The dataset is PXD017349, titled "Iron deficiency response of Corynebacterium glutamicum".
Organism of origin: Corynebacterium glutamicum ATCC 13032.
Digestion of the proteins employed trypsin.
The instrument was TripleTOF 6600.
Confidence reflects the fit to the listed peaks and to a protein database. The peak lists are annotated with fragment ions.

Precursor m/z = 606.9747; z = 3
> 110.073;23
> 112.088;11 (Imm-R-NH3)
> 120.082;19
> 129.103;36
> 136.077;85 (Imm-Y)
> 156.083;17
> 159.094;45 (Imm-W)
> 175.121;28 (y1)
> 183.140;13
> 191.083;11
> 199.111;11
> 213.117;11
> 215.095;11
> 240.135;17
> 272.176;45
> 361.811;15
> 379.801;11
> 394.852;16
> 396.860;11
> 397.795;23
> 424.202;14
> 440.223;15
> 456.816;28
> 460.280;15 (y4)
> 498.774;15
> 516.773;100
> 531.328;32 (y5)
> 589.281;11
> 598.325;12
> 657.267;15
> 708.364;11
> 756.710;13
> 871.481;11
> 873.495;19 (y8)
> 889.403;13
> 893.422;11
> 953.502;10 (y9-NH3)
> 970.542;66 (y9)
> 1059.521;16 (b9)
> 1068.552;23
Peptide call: ADYWGQKPLNDAATIR
ID confidence: very likely, 90%
Modifications: none
Formula: C81H123N23O25
Theoretical neutral mass: 1817.9060 Da
Error: -2.1 ppm
Share of listed intensity explained: 36%
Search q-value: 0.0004